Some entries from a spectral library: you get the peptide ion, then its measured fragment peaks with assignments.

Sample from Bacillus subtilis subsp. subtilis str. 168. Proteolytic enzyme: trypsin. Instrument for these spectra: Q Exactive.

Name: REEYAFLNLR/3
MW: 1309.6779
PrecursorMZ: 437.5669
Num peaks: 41
103.680 6
104.053 20
110.071 15
112.088 9 Imm-R-NH3
120.081 100 Imm-F
129.103 23
136.076 28 Imm-Y
140.031 6
147.268 5
159.112 16
171.076 8
175.120 24 y1
185.091 11
185.165 97
199.180 12
203.123 6
210.928 6
211.840 32
213.160 14
233.167 9
244.356 6
280.166 7
288.201 11 y2
304.977 6
401.289 8
402.245 17 y3
415.191 12 b3
515.331 17 y4
516.317 21
562.362 6
578.256 12 b4
580.253 7
599.353 25
648.359 6
649.291 11 b5
662.398 11 y5
663.352 52
762.415 7
1055.203 6
1274.465 6
1445.719 7
Match confidence: almost certain

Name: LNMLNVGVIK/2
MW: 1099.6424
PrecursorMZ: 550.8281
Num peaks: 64
101.071 3
102.056 12
104.053 6 Imm-M
110.072 34
120.081 32
129.102 32 y1-H2O
130.065 4
130.086 19 y1-NH3
136.076 36
138.092 6
141.103 8
147.113 35 y1
155.119 6
159.092 12
166.061 5
169.097 17
170.093 9
173.092 6
175.119 9
183.113 44
186.124 4 int. NV-CO
187.145 10
194.081 3
197.128 5
199.181 4
200.140 14 a2
201.124 4
204.260 3
211.108 29 b2-NH3
214.119 12 int. NV
215.140 7
217.137 13
218.096 6 int. NM-CO
225.044 4
228.135 100 b2
234.124 3
239.095 7
246.090 5 int. NM
249.160 3
251.150 9
260.198 18 y2
266.151 27
271.141 6 int. NVG
282.183 6
314.153 8
322.188 11
331.972 3
342.150 18 b3-NH3
342.209 4
359.176 16 b3
359.264 6 y3
370.209 10 int. NVGV
384.224 5 int. LNVG
410.241 12
416.288 28 y4
427.239 6
438.237 4
483.297 6
515.270 7
515.356 14 y5
629.399 50 y6
742.484 32 y7
873.527 43 y8
987.559 22 y9
Match confidence: almost certain

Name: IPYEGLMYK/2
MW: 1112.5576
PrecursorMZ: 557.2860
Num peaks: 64
102.056 4 Imm-E
104.053 7 Imm-M
110.072 78
120.081 43
129.102 53 y1-H2O
130.087 26 y1-NH3
136.076 66 Imm-Y
138.092 5
141.102 7
143.119 5
147.113 54 y1
155.082 6
155.119 4
157.134 12
159.012 11
173.129 7
175.120 24
183.112 7
183.149 14 a2
185.129 4
187.109 6
187.145 20
197.129 7
201.124 47
204.133 14
211.145 11 b2
215.140 10
217.135 6
229.119 8
230.078 9
233.129 59 int. PY-CO
242.085 9
245.130 11
261.124 25 int. PY
265.120 6 int. YE-CO
285.137 8
293.112 5 int. YE
300.155 5 int. EGL
302.154 5 int. GLM
310.176 33 y2
350.138 6 int. YEG
358.179 12
367.198 8
390.167 13 int. PYE
441.217 19 y3
463.220 4 int. YEGL
476.281 5
532.279 5 a5
560.273 12 b5
579.283 5
611.326 32 y5
691.311 5 int. PYEGLM
692.353 4
722.349 7 y6-H2O
730.411 12
740.365 42 y6
742.361 4
789.422 4
792.420 5
829.484 6
903.429 71 y7
957.574 9
1000.482 100 y8
1114.647 8
Match confidence: almost certain